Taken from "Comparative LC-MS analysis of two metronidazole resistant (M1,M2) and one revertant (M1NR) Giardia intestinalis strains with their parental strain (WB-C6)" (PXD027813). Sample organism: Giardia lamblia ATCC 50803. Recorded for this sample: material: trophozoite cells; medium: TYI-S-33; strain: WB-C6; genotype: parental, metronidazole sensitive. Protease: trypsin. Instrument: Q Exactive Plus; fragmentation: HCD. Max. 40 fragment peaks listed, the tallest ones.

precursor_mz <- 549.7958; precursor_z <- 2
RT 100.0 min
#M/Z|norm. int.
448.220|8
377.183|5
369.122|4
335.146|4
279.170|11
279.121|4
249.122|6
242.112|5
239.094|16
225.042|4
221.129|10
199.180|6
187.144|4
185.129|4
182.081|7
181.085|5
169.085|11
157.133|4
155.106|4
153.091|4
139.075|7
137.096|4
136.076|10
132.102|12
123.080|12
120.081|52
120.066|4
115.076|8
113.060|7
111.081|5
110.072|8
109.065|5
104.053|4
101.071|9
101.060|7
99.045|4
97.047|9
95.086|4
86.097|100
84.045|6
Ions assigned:
- y1 +L, 132.10
- y2 +F, 279.17
- b2 +TF, 249.12
- b3 +Q, 377.18
- b4 +A, 448.22
- a2, 221.13
- int. AI-CO, 157.13
- int. AI, 185.13
- imm Q-NH3, 84.05
- imm L/I, 86.10
- imm Q, 101.07
- imm F, 120.08
Match: TFQAITGTFL (0.65)